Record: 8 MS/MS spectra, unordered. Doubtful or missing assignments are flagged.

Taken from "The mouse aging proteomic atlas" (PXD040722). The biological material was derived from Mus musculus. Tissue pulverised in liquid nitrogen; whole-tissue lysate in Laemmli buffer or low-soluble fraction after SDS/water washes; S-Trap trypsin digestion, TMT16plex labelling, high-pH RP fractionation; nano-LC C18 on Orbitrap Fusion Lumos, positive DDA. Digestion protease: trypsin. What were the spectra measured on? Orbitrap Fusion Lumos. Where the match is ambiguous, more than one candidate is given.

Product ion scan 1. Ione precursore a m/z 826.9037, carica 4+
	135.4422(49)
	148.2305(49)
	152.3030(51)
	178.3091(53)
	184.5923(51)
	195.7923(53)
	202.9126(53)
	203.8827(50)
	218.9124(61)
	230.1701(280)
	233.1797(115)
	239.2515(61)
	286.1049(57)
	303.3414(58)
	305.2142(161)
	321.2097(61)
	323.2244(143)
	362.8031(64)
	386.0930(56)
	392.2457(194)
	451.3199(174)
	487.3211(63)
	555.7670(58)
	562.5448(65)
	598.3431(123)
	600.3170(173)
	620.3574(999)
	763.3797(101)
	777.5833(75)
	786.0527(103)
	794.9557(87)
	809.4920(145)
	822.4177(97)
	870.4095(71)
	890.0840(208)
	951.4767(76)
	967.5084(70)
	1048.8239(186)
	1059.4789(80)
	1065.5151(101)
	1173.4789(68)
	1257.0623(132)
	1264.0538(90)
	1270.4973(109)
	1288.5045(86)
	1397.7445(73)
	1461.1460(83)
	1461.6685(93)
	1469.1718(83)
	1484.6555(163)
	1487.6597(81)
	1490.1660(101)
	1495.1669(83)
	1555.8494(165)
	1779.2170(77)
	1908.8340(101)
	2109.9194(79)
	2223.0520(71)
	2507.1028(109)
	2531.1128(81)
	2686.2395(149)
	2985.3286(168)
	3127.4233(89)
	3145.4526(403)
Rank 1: [+304.2071]-SLDW[+15.9949]ENPTEREDDSDK[+304.2071]YC[+45.9877]K[+304.2071]
Probability correct: 40%
Other possibilities: anything else, probability 60%
Marked peaks: 451.32 -> y1, 600.32 -> y2, 763.38 -> y3, 598.34 -> y4²⁺, 1397.74 -> y6, 392.25 -> b1, 620.36 -> b3, 951.48 -> b5, 1065.52 -> b6, 2109.92 -> b15, 870.41 -> y9-NH3²⁺, 2223.05 -> y13-NH3, 487.32 -> b2-H2O, 305.21 -> cleaved tag

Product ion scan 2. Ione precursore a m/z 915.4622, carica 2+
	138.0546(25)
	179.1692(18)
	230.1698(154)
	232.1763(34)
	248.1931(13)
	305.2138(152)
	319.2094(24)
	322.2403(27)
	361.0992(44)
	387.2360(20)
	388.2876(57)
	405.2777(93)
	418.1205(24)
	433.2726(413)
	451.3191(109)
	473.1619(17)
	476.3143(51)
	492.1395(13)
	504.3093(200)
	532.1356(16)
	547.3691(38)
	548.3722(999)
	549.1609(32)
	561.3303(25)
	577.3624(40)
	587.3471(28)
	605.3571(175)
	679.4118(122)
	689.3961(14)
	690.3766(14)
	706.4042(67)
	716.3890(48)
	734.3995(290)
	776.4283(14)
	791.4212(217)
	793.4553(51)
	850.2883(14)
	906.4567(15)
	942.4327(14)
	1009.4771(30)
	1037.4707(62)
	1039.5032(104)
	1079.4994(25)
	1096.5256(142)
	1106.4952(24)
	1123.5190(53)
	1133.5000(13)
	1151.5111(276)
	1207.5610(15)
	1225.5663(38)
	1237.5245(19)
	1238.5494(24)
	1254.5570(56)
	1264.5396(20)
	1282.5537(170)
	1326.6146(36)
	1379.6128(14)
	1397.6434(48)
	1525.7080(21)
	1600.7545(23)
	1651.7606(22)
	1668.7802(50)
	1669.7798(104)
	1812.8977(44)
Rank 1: [+304.2071]-QATEGPC[+45.9877]NMPK[+304.2071]
Probability correct: 90%
Marked peaks: 451.32 -> y1, 548.37 -> y2, 679.41 -> y3, 793.46 -> y4, 1039.50 -> y6, 1096.53 -> y7, 1225.57 -> y8, 1326.61 -> y9, 1397.64 -> y10, 433.27 -> b1, 504.31 -> b2, 605.36 -> b3, 734.40 -> b4, 791.42 -> b5, 1037.47 -> b7, 1151.51 -> b8, 1282.55 -> b9, 1379.61 -> b10, 776.43 -> y4-NH3, 1079.50 -> y7-NH3, 1207.56 -> y8-H2O, 587.35 -> b3-H2O, 716.39 -> b4-H2O, 1133.50 -> b8-H2O, 1264.54 -> b9-H2O, 405.28 -> a1, 476.31 -> a2, 577.36 -> a3, 706.40 -> a4, 1009.48 -> a7, 1123.52 -> a8, 1254.56 -> a9, 906.46 -> p-H2O²⁺, 361.10 -> internal-PC[+45.9877]N, 418.12 -> internal-GPC[+45.9877]N, 492.14 -> internal-PC[+45.9877]NM, 305.21 -> cleaved tag

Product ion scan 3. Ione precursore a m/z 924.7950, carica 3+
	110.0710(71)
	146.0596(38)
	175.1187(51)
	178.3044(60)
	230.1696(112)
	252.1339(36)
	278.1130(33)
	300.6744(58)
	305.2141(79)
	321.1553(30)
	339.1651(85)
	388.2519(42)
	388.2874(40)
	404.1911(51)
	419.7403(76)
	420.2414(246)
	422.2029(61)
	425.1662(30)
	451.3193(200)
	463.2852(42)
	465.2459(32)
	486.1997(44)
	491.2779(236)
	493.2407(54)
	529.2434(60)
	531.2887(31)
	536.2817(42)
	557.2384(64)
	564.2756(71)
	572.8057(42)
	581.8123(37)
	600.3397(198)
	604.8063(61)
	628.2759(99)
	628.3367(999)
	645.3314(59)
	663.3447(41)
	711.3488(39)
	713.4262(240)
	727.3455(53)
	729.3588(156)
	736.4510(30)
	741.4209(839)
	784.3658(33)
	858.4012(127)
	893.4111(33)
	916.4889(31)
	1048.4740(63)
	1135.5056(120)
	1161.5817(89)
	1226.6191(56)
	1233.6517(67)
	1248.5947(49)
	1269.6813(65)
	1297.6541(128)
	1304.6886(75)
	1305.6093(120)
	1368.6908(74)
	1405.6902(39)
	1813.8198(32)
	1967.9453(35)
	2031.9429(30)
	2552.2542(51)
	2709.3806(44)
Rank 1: [+304.2071]-DAHLPP[+15.9949]GSMAAVGLSW[+3.9949]EEC[+45.9877]K[+304.2071]
Probability correct: 35%
Other possibilities: anything else, probability 65%
Marked peaks: 451.32 -> y1, 729.36 -> y3, 858.40 -> y4, 1048.47 -> y5, 1135.51 -> y6, 1248.59 -> y7, 1305.61 -> y8, 2031.94 -> y16, 420.24 -> b1, 491.28 -> b2, 628.34 -> b3, 741.42 -> b4, 419.74 -> b5²⁺, 1226.62 -> b9, 1297.65 -> b10, 1368.69 -> b11, 711.35 -> y3-H2O, 604.81 -> b9-H2O²⁺, 463.29 -> a2, 600.34 -> a3, 713.43 -> a4, 278.11 -> internal-SW[+3.9949], 486.20 -> internal-PP[+15.9949]GSM, 557.24 -> internal-PP[+15.9949]GSMA, 110.07 -> immonium H, 305.21 -> cleaved tag

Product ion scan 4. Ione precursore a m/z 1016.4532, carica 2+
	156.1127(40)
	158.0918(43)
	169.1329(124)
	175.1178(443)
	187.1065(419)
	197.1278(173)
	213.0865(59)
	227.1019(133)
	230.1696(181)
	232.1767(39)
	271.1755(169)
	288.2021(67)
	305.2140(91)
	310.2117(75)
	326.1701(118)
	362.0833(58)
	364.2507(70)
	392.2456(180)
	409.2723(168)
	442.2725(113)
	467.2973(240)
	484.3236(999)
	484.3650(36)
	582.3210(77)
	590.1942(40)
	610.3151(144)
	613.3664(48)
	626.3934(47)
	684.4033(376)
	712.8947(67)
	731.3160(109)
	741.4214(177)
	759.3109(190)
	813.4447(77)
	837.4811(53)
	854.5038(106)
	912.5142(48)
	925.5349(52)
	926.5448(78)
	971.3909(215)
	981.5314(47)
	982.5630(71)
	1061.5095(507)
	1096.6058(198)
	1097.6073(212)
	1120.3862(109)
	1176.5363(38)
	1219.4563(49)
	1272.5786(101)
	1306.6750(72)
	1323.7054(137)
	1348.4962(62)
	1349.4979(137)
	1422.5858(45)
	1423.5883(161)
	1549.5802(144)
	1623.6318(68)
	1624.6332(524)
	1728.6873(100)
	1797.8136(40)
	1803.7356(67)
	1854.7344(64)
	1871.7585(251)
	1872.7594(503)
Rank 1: [+304.2071]-SW[+31.9898]C[+45.9877]PDC[+45.9877]VEAEPVIR
Probability correct: 40%
Other possibilities: anything else, probability 60%
Marked peaks: 175.12 -> y1, 288.20 -> y2, 484.32 -> y4, 613.37 -> y5, 684.40 -> y6, 813.44 -> y7, 912.51 -> y8, 1061.51 -> y9, 1176.54 -> y10, 1422.59 -> y12, 392.25 -> b1, 610.32 -> b2, 759.31 -> b3, 971.39 -> b5, 1120.39 -> b6, 1219.46 -> b7, 1348.50 -> b8, 158.09 -> y1-NH3, 271.18 -> y2-NH3, 467.30 -> y4-NH3, 1623.63 -> y13-NH3, 364.25 -> a1, 582.32 -> a2, 731.32 -> a3, 169.13 -> internal-PV-CO, 197.13 -> internal-PV, 213.09 -> internal-PD, 227.10 -> internal-EP, 310.21 -> internal-PVI, 326.17 -> internal-EPV, 362.08 -> internal-C[+45.9877]PD, 590.19 -> internal-PDC[+45.9877]VE, 305.21 -> cleaved tag

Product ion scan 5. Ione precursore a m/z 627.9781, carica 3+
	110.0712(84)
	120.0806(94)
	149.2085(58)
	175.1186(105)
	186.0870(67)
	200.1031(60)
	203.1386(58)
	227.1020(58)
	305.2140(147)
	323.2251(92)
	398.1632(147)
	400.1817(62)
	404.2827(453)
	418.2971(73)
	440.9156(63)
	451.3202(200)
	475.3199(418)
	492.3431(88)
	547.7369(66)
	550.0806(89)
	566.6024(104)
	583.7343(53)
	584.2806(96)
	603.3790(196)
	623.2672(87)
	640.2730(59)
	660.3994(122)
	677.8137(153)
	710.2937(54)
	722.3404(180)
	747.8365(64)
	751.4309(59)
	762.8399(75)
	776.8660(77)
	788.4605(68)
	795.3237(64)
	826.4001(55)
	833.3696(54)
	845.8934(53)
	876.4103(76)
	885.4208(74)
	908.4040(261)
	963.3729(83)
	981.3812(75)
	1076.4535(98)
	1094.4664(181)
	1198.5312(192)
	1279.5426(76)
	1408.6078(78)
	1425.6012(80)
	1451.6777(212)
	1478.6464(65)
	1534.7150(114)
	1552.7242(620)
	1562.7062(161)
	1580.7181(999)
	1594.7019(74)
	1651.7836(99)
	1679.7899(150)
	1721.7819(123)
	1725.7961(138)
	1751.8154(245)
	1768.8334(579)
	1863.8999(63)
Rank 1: (tmtpro)-VAQGQGEGEVGPEVAL and a calcium ion in place of two protons (+37.947 Da), position not fixed by the fragments
Probability correct: 90%
Marked peaks: 203.14 -> y2, 908.40 -> y9, 1094.47 -> y11, 1279.54 -> y13, 1478.65 -> y15, 404.28 -> b1, 475.32 -> b2, 603.38 -> b3, 660.40 -> b4, 788.46 -> b5, 1198.53 -> b9, 1451.68 -> b12, 1580.72 -> b13, 1679.79 -> b14, 833.37 -> y8-H2O, 1076.45 -> y11-H2O, 1562.71 -> b13-H2O, 1552.72 -> a13, 1651.78 -> a14, 186.09 -> internal-QG, 200.10 -> internal-AQ, 227.10 -> internal-PE, 305.21 -> cleaved tag

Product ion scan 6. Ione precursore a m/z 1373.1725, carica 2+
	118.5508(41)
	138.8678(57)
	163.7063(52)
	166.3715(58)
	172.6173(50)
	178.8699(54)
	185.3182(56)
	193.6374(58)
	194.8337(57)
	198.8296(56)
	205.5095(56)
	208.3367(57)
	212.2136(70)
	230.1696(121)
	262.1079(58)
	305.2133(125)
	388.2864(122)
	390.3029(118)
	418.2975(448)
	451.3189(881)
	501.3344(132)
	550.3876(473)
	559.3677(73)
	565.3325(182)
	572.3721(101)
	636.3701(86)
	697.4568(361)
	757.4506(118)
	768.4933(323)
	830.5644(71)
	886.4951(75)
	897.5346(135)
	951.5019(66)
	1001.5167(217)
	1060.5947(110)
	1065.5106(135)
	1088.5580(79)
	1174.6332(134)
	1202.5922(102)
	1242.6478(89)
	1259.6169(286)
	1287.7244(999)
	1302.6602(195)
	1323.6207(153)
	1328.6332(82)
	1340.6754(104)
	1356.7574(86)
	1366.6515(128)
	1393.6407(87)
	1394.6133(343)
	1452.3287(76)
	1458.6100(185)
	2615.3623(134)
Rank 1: [+304.2071]-LMAGQEDSNGC[+45.9877]INYEAFVK[+304.2071] with an M+2 precursor
Probability correct: 60%
Other possibilities: [+304.2071]-LMAGQEDSN[+0.9840]GC[+45.9877]INYEAFVK[+304.2071] with an M+1 precursor, probability 30%; anything else, probability 10%
Marked peaks (first sequence): 451.32 -> y1, 550.39 -> y2, 697.46 -> y3, 768.49 -> y4, 897.53 -> y5, 1060.59 -> y6, 1174.63 -> y7, 1287.72 -> y8, 418.30 -> b1, 390.30 -> a1, 305.21 -> cleaved tag

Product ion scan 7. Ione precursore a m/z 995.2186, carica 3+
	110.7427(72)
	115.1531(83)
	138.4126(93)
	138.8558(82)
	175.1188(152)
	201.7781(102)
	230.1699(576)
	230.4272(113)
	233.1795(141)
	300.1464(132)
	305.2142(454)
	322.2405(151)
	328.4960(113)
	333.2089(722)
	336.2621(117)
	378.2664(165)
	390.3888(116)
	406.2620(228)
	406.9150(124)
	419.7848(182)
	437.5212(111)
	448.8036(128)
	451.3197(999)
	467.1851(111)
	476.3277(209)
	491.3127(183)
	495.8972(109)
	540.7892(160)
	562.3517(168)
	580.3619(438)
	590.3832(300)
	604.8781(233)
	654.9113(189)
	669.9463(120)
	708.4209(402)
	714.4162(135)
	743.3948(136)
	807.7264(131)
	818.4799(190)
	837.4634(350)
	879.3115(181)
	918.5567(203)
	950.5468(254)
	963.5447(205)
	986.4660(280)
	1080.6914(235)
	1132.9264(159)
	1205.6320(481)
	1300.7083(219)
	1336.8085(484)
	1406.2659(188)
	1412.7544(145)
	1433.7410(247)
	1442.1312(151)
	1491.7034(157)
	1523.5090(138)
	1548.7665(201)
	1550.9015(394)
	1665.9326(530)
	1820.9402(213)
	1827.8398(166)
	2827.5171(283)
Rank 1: (tmtpro)-TK(tmtpro)LEQQVDDLE(-h2o)GSLEQEK(tmtpro)
Probability correct: 50%
Other possibilities: (tmtpro)-TK(tmtpro)LEQQVDDLEGS(-h2o)LEQEK(tmtpro), probability 40%
Marked peaks (first sequence): 451.32 -> y1, 580.36 -> y2, 708.42 -> y3, 837.46 -> y4, 950.55 -> y5, 1205.63 -> y8, 1433.74 -> y10, 1548.77 -> y11, 406.26 -> b1, 419.78 -> b2²⁺, 476.33 -> b3²⁺, 1080.69 -> b4, 604.88 -> b5²⁺, 1336.81 -> b6, 1550.90 -> b8, 1665.93 -> b9, 562.35 -> y2-H2O, 1300.71 -> y9-H2O, 378.27 -> a1, 305.21 -> cleaved tag

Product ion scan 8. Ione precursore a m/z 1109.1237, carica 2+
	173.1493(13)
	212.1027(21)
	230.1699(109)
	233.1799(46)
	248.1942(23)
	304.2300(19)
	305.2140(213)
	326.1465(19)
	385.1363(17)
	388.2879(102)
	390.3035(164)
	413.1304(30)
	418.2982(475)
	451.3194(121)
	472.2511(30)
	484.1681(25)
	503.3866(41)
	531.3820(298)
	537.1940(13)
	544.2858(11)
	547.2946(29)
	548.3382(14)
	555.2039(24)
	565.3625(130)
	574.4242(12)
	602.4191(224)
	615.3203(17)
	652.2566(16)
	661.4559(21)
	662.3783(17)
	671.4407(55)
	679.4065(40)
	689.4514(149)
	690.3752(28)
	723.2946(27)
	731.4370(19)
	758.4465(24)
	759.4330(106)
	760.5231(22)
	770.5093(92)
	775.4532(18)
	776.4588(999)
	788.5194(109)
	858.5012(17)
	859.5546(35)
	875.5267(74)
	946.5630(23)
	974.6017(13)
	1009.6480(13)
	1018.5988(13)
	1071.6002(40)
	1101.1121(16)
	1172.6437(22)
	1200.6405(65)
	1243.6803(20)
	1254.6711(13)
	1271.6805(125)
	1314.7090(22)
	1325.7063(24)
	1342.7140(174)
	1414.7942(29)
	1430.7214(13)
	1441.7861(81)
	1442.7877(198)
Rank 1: (tmtpro)-LIASVADD(-h2o)EAAVPNNK(tmtpro)
Probability correct: 60%
Other possibilities: (tmtpro)-LIASVAD(-h2o)DEAAVPNNK(tmtpro), probability 20%; (tmtpro)-LIASVADDE(-h2o)AAVPNNK(tmtpro), probability 10%
Marked peaks (first sequence): 451.32 -> y1, 565.36 -> y2, 679.41 -> y3, 776.46 -> y4, 875.53 -> y5, 946.56 -> y6, 418.30 -> b1, 531.38 -> b2, 602.42 -> b3, 689.45 -> b4, 788.52 -> b5, 859.55 -> b6, 1071.60 -> b8, 1200.64 -> b9, 1271.68 -> b10, 1342.71 -> b11, 1441.79 -> b12, 548.34 -> y2-NH3, 662.38 -> y3-NH3, 758.45 -> y4-H2O, 759.43 -> y4-NH3, 858.50 -> y5-NH3, 671.44 -> b4-H2O, 770.51 -> b5-H2O, 390.30 -> a1, 503.39 -> a2, 574.42 -> a3, 661.46 -> a4, 760.52 -> a5, 1172.64 -> a9, 1243.68 -> a10, 212.10 -> internal-PN, 326.15 -> internal-PNN, 413.13 -> internal-ADD(-h2o)E, 305.21 -> cleaved tag